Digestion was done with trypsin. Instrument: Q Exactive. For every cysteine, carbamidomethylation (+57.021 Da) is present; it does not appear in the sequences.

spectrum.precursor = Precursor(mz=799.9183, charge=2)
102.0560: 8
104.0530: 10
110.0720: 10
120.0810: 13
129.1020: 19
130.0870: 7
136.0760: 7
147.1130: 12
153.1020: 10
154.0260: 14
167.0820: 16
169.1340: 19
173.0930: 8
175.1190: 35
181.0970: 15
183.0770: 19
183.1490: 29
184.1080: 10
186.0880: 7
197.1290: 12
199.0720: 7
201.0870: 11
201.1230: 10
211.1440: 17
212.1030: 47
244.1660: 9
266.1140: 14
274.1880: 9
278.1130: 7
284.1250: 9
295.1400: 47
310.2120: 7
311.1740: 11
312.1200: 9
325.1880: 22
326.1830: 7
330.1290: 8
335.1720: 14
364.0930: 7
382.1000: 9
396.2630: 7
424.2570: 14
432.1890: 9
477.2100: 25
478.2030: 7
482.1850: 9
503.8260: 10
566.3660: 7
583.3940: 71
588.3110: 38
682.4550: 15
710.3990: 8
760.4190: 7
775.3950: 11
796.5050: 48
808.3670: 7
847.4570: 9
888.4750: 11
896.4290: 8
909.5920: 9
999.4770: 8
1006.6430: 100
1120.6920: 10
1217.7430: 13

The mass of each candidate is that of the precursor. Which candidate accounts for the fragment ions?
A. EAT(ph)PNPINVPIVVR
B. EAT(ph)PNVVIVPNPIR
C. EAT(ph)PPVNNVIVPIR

The peptide is EAT(ph)PNPINVPIVVR (A). The b and y ion matches total 12 for A, 7 for B and 5 for C.

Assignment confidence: very high, 99%
Labelled peaks:
- 102.0560: a1
- 173.0930: a2
- 175.1190: y1
- 183.0770: b2-H2O
- 201.0870: b2
- 274.1880: y2
- 284.1250: b3-H3PO4
- 310.2120: int(VPI)
- 311.1740: int(NVP)
- 325.1880: int(NPI)
- 364.0930: b3-H2O
- 382.1000: b3
- 424.2570: int(PINV)
- 503.8260: y9 2+
- 566.3660: y5-NH3
- 583.3940: y5
- 682.4550: y6
- 796.5050: y7
- 909.5920: y8
- 1006.6430: y9
- 1120.6920: y10
- 1217.7430: y11